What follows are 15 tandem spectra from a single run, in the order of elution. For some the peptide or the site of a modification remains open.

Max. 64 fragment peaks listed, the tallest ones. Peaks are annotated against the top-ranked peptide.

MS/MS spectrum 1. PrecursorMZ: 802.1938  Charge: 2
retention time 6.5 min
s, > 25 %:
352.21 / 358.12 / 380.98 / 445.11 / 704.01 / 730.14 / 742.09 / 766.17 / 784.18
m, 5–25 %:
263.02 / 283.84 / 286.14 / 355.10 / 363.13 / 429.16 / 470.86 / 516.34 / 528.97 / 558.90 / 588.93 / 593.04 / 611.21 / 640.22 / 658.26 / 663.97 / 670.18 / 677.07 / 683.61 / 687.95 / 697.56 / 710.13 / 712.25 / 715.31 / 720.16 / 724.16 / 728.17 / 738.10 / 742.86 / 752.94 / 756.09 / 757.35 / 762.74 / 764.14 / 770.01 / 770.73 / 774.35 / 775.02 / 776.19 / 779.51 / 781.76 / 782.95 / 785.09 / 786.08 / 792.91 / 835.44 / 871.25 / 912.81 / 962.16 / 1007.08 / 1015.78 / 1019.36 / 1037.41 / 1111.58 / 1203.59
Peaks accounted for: none made
Peptide call: unassigned
Neutral mass: 1602.373 Da

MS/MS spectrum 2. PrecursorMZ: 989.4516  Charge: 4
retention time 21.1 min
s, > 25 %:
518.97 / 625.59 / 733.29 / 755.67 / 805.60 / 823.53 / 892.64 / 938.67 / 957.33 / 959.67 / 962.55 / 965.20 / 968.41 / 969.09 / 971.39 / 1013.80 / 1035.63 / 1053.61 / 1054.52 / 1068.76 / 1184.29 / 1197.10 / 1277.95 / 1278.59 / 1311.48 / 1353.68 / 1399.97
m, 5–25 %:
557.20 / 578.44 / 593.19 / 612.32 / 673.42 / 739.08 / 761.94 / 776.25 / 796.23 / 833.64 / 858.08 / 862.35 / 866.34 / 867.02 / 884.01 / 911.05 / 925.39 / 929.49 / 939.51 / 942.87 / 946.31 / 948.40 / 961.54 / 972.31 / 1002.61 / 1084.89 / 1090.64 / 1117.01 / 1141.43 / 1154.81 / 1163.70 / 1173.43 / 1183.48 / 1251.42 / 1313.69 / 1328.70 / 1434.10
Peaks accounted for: none made
Peptide call: no peptide assigned
Neutral mass: 3953.777 Da

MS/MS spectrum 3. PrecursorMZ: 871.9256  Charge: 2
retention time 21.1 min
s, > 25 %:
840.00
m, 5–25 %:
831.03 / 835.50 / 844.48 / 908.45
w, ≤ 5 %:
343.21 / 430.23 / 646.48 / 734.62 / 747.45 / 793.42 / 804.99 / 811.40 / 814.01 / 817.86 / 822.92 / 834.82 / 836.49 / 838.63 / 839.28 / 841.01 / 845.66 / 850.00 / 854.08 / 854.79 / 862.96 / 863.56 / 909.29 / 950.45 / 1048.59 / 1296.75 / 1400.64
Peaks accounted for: none made
Peptide call: unassigned
Neutral mass: 1741.837 Da

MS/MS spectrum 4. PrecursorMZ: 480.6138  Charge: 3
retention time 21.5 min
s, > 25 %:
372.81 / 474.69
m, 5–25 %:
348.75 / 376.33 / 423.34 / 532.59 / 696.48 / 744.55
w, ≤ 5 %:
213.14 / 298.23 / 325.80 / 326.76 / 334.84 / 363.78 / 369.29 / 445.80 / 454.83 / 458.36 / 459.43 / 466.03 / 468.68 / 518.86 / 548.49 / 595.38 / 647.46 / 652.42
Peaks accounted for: y1 at 376.33; y4 at 647.46; y5 at 744.55; y5++ at 372.81; y6++ at 423.34; b3 at 595.38; b3++ at 298.23; b4 at 696.48; b4++ at 348.75; b6++ at 454.83; b6-H2O++ at 445.80; y3 or b8++ at 532.59; parent-H2O+++ at 474.69
Peptide call: (tmt)-VEHTPDGVK(tmt)
Confidence in the match: 0.90
Molecular formula: C58[13C]8H108N14[15N]2O19
Source protein: Glycogen phosphorylase, brain form (PYGB, P11216)
Neutral mass: 1438.820 Da
Stretches of unproven order: V1-H3, G7-V8

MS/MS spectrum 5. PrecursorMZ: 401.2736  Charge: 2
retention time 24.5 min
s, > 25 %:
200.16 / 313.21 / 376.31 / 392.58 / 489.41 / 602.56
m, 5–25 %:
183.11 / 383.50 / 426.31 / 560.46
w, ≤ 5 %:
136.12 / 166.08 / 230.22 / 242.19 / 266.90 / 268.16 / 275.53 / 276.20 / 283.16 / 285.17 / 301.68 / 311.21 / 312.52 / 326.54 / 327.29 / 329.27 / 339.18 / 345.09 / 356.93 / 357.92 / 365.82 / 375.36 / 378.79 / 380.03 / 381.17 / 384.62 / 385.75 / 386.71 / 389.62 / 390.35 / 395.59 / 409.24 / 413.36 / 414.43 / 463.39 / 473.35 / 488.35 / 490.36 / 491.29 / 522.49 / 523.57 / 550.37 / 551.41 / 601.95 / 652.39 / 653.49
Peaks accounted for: none made
Peptide call: unassigned
Neutral mass: 800.533 Da

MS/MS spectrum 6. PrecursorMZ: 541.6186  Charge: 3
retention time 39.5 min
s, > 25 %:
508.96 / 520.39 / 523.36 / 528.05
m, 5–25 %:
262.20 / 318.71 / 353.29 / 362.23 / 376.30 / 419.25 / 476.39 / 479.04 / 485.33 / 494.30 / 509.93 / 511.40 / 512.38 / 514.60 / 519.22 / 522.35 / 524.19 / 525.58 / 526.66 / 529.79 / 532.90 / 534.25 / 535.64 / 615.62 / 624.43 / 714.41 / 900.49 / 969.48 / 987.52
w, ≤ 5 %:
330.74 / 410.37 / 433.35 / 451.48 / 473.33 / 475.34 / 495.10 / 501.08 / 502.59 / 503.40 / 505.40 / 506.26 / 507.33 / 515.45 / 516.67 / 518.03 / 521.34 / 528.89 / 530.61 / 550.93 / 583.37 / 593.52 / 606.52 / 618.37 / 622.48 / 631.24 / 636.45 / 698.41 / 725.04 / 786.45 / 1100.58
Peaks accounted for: none made
Peptide call: no reliable match
Neutral mass: 1621.834 Da

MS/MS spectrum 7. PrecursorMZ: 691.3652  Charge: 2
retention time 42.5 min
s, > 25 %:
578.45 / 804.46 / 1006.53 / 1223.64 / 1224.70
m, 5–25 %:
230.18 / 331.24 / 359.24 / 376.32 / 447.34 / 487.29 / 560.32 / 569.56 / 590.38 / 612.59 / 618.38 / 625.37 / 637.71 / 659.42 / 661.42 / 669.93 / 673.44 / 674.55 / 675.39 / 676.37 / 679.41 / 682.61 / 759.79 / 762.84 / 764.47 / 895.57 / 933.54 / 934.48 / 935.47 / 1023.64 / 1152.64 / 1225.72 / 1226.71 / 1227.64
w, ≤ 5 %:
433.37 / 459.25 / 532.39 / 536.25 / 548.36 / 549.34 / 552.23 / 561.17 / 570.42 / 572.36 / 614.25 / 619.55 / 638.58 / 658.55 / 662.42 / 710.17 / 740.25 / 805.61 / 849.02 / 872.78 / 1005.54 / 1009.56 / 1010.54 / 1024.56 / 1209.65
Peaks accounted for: y1 at 376.32; y2 at 447.34; y3 at 578.45; y5 at 764.47; y6 at 895.57; y7 at 1023.64; b1 at 359.24; b2 at 487.29; b3 at 618.38; b5 at 804.46; b6 at 935.47; b7 at 1006.53; y3-H2O at 560.32; y4-H2O at 675.39; y7-H2O at 1005.54; a1 at 331.24; a2 at 459.25; a3 at 590.38; a4 at 661.42; parent-H2O++ at 682.61; b3 M+1 at 619.55; b5 M+1 at 805.61; y7 M+1 at 1024.56
Peptide call: (tmt)-EQMADMAK(tmt)
Confidence in the match: 0.99
Molecular formula: C52[13C]8H102N12[15N]2O18S2
Source protein: Msx2-interacting protein (SPEN, Q96T58)
Neutral mass: 1380.716 Da
Stretches of unproven order: A4-D5

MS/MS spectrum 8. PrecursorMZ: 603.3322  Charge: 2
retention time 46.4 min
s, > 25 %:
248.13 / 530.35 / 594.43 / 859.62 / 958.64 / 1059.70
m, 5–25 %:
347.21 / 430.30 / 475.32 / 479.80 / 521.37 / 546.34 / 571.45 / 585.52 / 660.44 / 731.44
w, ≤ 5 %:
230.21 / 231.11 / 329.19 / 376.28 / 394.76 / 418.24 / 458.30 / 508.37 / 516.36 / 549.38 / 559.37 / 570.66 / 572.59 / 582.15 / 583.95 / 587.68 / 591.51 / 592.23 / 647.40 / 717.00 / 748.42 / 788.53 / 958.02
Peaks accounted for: y5 at 546.34; b5 at 660.44; y7 or b6 at 731.44; parent-H2O++ at 594.43
Peptide call: (tmt)-STGGQAGSRR
Confidence in the match: 0.80
Could also be: anything else, probability 0.20
Neutral mass: 1204.650 Da

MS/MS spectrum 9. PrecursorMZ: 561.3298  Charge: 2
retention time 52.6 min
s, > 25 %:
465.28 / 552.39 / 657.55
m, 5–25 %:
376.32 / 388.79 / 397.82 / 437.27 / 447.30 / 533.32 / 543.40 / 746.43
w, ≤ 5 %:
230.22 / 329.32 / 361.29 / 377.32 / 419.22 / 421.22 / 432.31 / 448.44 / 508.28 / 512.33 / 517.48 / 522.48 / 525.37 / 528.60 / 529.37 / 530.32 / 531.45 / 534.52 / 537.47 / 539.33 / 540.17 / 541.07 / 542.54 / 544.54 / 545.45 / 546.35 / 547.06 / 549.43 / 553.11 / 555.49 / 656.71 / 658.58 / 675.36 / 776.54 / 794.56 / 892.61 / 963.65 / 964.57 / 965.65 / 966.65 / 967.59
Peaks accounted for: none made
Peptide call: not identified
Neutral mass: 1120.645 Da

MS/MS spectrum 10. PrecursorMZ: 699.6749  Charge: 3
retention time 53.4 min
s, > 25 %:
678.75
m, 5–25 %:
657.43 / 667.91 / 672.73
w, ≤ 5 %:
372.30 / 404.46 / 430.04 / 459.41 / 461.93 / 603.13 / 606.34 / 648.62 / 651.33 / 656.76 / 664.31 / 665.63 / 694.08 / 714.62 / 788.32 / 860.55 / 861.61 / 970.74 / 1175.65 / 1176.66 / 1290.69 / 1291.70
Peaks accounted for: y5++ at 461.93; b9 at 1175.65; b10 at 1290.69; b12++ at 788.32
Peptide call: (tmt)-DVMEGVTVDDHM(ox)M(ox)K(tmt)
Confidence in the match: 0.90
Molecular formula: C81[13C]8H147N19[15N]2O30S3
Source protein: DBIRD complex subunit ZNF326 (ZNF326, Q5BKZ1)
Neutral mass: 2096.003 Da
Stretches of unproven order: D1-D9, H11-M12, M13-K14

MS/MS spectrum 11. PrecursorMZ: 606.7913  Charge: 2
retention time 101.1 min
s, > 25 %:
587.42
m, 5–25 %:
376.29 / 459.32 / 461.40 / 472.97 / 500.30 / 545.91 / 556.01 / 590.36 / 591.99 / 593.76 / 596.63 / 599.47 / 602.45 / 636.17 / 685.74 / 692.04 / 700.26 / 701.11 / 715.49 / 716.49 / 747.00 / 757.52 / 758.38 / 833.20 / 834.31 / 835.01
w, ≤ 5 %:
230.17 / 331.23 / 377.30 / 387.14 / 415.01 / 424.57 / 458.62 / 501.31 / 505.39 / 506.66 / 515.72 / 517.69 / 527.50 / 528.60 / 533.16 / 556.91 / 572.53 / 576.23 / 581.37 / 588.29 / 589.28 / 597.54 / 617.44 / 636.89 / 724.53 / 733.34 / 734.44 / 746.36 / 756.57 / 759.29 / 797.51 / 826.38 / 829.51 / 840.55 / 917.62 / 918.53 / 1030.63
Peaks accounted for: none made
Peptide call: unidentified
Neutral mass: 1211.568 Da

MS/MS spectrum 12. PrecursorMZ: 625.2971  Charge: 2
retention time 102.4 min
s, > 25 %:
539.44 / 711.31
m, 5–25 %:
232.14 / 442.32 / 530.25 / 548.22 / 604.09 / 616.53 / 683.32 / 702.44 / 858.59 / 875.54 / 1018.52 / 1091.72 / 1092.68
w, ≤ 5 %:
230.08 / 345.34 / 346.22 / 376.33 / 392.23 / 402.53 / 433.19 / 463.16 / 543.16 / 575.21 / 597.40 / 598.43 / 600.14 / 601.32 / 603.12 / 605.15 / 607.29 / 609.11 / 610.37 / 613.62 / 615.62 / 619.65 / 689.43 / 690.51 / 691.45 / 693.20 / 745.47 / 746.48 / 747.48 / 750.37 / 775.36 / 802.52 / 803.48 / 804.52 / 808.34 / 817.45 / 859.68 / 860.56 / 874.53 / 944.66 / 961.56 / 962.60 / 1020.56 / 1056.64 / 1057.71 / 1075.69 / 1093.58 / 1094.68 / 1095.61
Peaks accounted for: y2 at 232.14; y3 at 346.22; y5 at 548.22; b1 at 345.34; b4 at 702.44; b5 at 817.45; b7 at 1018.52; b8 at 1075.69; y5-H2O at 530.25; parent-H2O++ at 616.53
Peptide call: (tmt)-DEDLDSNGR
Confidence in the match: 0.70
Could also be: anything else, probability 0.30
Neutral mass: 1248.580 Da

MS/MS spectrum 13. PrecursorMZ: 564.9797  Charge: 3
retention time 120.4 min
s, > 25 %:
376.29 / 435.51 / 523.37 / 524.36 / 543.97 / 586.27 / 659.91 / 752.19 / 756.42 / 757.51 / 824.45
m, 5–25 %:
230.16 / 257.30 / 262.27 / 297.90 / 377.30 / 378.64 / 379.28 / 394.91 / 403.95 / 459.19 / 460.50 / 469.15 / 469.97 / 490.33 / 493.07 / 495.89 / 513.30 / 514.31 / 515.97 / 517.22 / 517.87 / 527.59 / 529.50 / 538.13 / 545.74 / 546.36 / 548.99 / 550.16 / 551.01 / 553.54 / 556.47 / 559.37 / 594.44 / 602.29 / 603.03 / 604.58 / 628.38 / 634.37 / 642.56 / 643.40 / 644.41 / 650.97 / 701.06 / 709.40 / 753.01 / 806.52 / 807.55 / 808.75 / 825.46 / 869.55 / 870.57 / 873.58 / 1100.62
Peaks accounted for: none made
Peptide call: unknown
Neutral mass: 1691.917 Da

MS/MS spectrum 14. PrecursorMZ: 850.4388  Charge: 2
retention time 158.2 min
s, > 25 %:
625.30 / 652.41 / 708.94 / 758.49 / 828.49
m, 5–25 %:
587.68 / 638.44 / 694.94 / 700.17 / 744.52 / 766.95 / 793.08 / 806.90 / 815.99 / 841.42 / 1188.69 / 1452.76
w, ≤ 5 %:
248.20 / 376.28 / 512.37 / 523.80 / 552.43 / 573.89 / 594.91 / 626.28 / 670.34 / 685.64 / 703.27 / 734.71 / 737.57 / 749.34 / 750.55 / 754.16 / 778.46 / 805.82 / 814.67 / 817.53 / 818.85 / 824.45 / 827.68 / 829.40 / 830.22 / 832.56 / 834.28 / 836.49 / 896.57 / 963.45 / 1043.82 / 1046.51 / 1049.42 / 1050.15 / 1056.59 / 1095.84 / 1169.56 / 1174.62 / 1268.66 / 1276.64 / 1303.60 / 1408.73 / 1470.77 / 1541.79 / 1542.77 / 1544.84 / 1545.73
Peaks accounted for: none made
Peptide call: unidentified
Neutral mass: 1698.863 Da

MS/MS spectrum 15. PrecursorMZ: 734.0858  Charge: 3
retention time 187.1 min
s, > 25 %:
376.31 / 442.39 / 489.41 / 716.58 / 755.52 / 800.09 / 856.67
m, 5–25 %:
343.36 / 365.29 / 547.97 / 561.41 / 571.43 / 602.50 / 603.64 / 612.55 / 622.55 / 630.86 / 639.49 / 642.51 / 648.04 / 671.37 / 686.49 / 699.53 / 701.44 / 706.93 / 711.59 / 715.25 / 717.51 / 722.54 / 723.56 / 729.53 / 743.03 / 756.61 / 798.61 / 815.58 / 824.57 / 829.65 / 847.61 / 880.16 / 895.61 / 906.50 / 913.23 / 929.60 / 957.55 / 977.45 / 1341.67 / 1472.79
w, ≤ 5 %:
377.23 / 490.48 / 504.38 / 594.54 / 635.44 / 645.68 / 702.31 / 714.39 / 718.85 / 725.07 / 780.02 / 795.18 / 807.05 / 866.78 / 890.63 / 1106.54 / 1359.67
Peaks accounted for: none made
Peptide call: unidentified
Neutral mass: 2199.236 Da

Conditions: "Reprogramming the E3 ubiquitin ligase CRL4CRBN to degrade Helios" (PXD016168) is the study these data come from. Sample species: Homo sapiens. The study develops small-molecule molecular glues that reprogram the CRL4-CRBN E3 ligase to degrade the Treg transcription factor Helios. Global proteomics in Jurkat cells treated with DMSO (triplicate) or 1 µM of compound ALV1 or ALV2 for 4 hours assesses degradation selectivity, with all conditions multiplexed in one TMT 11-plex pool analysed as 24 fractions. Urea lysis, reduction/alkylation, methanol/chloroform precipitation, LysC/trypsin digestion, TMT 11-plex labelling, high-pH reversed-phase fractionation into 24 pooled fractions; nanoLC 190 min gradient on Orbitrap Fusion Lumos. The protease used was trypsin. Run on Orbitrap Fusion Lumos, fragmented with CID. Fragment m/z values are accurate only to about 0.5.